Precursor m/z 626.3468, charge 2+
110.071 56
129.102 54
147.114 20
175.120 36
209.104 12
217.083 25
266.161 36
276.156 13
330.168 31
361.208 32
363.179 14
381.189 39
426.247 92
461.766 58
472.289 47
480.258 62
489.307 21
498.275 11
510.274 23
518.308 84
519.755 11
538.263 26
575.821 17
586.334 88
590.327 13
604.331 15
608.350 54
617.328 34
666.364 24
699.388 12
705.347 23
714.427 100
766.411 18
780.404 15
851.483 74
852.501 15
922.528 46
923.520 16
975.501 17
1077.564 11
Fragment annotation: {"y1 +R": 175.120, "y4 +PSI": 472.289, "y5 +N": 586.334, "y6 +K": 714.427, "y7 +H": 851.483, "y7(2+)": 426.247, "y8 +A": 922.528, "y8(2+)": 461.766, "y9(2+) +I": 518.308, "y10(2+) +D": 575.821, "b2 +TD": 217.083, "b3 +I": 330.168, "b5 +AH": 538.263, "b6 +K": 666.364, "b7 +N": 780.404, "b10 +PSI": 1077.564, "internal AH": 209.104, "internal HK": 266.161, "imm. H": 110.071}
Best hit: TDIAHKNPSIR [near certain, 99%]
Mods: none; Elemental formula: C53H90N18O17; Explained intensity: 63%; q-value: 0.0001; Order not shown by the fragments: P8-I10

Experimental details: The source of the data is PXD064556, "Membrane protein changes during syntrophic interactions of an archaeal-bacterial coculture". The study's record names Nitratidesulfovibrio vulgaris str. Hildenborough and Methanococcus maripaludis S2. Proteins were cut into peptides with trypsin. Acquisition details: instrument Orbitrap Exploris 480, fragmentation HCD.